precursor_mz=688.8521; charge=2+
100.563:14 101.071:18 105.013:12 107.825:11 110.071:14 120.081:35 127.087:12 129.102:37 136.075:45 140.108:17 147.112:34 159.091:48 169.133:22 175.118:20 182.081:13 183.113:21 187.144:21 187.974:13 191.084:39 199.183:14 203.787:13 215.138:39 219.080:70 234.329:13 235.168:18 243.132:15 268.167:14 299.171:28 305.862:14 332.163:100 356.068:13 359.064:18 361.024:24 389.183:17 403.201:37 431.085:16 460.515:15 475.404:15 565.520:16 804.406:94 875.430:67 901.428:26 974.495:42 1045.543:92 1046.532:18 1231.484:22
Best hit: M[Oxidation]AIAVAPVTNW[Dioxidation]R
Confidence: 85%
Modifications: oxidation on M1 and dioxidation on W11; Elemental formula: C60H97N17O18S; Monoisotopic mass: 1375.6918 Da; Share of listed intensity explained: 47%; Backbone bonds with an ion: 6 of 11
Annotated peaks: 159.091: imm W, 175.118: y1, 191.084: a2, 219.080: b2, 268.167: b3-CH4SO, 332.163: b3, 403.201: b4, 804.406: y6, 875.430: y7, 974.495: y8, 1045.543: y9

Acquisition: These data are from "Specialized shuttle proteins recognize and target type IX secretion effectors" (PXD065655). The sample comes from Flavobacterium johnsoniae. Experimental condition: strain: CJ1827 (streptomycin-resistant derivative of ATCC 17061); material: cell lysate; medium: Casitone Yeast Extract (CYE); extract: anti-GFP co-immunoprecipitation after DSSO cross-linking. Digestion: trypsin. Measured on Q Exactive Plus. Note that fragments of known charge are reported as if singly charged.